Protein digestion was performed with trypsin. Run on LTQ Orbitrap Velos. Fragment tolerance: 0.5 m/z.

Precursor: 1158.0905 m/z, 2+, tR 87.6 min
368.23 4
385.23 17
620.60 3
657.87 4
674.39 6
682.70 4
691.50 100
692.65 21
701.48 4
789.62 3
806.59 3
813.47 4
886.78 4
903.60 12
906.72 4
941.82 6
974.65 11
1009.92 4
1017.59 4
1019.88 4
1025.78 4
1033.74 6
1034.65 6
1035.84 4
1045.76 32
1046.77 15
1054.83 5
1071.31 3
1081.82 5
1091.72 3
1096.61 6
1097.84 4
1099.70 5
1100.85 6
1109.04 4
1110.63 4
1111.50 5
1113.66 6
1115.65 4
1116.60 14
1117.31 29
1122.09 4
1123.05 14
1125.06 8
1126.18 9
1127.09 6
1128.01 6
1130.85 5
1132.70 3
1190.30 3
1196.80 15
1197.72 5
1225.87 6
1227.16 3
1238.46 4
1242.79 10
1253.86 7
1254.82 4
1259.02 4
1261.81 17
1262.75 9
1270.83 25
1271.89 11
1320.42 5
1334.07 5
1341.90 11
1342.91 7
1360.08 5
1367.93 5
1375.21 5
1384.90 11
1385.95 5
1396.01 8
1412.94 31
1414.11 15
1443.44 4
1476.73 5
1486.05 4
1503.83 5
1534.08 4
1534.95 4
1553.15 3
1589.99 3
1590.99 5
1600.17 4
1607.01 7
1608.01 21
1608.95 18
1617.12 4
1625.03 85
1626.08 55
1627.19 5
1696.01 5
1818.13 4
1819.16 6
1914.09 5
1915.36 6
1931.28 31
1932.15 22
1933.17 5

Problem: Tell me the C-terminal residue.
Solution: Arginine, R.

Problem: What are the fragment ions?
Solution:
b3+ 385.23
y5+ 620.60
y6+ 691.50
y6+ isotope 692.65
y7-NH3+ 789.62
y7+ 806.59
y8+ 903.60
y9+ 974.65
y10+ 1045.76
y10+ isotope 1046.77
b9+ 1054.83
a11+ 1242.79
b11-NH3+ 1253.86
b11-NH3+ isotope 1254.82
y12+ 1261.81
y12+ isotope 1262.75
b11+ 1270.83
b11+ isotope 1271.89
b12+ 1341.90
b12+ isotope 1342.91
a13+ 1384.90
b13+ 1412.94
b13+ isotope 1414.11
b15-H2O+ 1607.01
b15-NH3+ 1608.01
b15-NH3+ isotope 1608.95
y15+ 1617.12
b15+ 1625.03
b15+ isotope 1626.08
b16+ 1696.01
y17+ 1818.13
y18-NH3+ 1914.09
y18+ 1931.28
y18+ isotope 1932.15

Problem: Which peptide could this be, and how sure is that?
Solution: RIDLSNNQISEAAPDAFQGLR, very strong